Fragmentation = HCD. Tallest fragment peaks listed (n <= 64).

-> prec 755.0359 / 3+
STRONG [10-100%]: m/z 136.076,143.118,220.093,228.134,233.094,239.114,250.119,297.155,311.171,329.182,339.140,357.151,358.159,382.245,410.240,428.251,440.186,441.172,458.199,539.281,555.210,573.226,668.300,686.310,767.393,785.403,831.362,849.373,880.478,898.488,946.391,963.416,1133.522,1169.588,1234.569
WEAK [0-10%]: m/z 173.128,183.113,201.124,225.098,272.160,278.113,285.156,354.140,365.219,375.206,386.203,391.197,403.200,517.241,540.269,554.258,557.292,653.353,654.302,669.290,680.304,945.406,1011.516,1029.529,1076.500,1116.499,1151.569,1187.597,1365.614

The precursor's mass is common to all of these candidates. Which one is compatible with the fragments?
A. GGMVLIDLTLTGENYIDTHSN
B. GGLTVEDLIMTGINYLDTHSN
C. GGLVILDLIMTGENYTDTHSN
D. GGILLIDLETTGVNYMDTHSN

Which one? B, GGLTVEDLIMTGINYLDTHSN.

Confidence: 0.99
Identified fragments: {"220.093": "y2", "357.151": "y3", "458.199": "y4", "573.226": "y5", "686.310": "y6", "849.373": "y7", "963.416": "y8", "1076.500": "y9", "1133.522": "y10", "1234.569": "y11", "1365.614": "y12", "228.134": "b3", "329.182": "b4", "428.251": "b5", "557.292": "b6", "785.403": "b8", "898.488": "b9", "1029.529": "b10", "1187.597": "b12", "339.140": "y3-H2O", "440.186": "y4-H2O", "441.172": "y4-NH3", "555.210": "y5-H2O", "278.113": "y5-H2O 2+", "668.300": "y6-H2O", "669.290": "y6-NH3", "831.362": "y7-H2O", "945.406": "y8-H2O", "946.391": "y8-NH3", "1116.499": "y10-NH3", "311.171": "b4-H2O", "410.240": "b5-H2O", "539.281": "b6-H2O", "767.393": "b8-H2O", "880.478": "b9-H2O", "1011.516": "b10-H2O", "1169.588": "b12-H2O", "173.128": "internal TV-CO", "183.113": "internal TV-H2O", "201.124": "internal TV", "225.098": "internal HS", "233.094": "internal MT", "239.114": "internal TH", "272.160": "internal GLT", "285.156": "internal GIN", "354.140": "internal DTH", "358.159": "internal EDL", "386.203": "internal TGIN", "391.197": "internal INY", "403.200": "internal IMTG", "136.076": "Imm-Y"}